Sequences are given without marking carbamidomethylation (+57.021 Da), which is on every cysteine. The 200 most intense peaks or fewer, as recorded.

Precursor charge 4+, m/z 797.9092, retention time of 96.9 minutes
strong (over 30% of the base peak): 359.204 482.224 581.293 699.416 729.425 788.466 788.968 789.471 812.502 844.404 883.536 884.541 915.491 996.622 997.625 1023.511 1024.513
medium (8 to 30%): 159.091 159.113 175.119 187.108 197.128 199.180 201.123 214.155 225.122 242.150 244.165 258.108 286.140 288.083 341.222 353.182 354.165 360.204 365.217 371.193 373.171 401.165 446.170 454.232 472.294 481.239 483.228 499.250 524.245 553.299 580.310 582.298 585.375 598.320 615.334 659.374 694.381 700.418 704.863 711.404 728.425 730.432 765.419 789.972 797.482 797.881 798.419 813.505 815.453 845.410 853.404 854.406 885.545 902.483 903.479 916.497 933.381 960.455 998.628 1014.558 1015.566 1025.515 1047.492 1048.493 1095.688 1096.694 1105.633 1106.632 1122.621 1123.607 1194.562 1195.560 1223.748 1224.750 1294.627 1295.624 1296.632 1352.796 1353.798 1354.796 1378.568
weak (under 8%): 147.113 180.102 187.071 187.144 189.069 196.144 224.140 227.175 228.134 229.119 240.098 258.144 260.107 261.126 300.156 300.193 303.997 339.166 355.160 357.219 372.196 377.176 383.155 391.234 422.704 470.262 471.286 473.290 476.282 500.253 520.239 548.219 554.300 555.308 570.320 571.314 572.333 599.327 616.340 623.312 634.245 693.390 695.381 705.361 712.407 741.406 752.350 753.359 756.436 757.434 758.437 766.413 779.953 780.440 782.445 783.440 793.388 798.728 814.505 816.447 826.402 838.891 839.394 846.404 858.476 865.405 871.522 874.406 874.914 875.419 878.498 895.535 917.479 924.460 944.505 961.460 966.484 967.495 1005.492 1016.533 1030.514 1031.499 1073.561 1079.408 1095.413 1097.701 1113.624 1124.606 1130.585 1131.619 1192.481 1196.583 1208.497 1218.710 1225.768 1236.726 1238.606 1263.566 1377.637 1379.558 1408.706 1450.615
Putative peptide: ILTVEDHYYEGGIGEAVASAVVGEPGVTVTR [strong]
Modified residues: none
Molecular formula: C141H222N36O48
Calculated mass: 3187.6037 Da
Mass error: +1.2 ppm
Share of listed intensity explained: 8%
Backbone bonds with an ion: 11 of 30
Source protein: Transketolase (TKT, Q6B855)
Residues: 556-586
Stretches of unproven order: T3-G12, I13-E15, V17-A20, P25-V27, T28-T30
What each peak is: 915.491 y9; 729.425 y7; 1014.558 y10; 916.497 y9 isotope; 1015.566 y10 isotope; 365.217 y7^2+; 730.432 y7 isotope; 175.119 y1; 199.180 a2; 1377.637 b12; 858.476 y8; 838.891 b15^2+; 227.175 b2; 874.914 b16^2+ isotope; 1113.624 y11; 875.419 b16^2+ 2nd isotope; 874.406 b16^2+; 839.394 b15^2+ isotope; 865.405 b16-H2O^2+; 476.282 y4
Likely also present: QLEQVIAINLLPSR, 2+, precursor 797.47. Ions: 242.150 b2; 359.204 y3; 371.193 b3; 499.250 b4; 585.375 y5; 598.320 b5; 699.416 y6; 711.404 b6; 782.445 b7; 812.502 y7; 883.536 y8; 996.622 y9; 1095.688 y10; 1223.748 y11; 1352.796 y12

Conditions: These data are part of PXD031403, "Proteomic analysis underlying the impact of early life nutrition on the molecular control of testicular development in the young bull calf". The sample was prepared from Bos taurus. Experimental condition: material: testes parenchyma. The peptides come from proteins digested with trypsin. For these measurements the instrument was Q Exactive and fragmentation was done by HCD.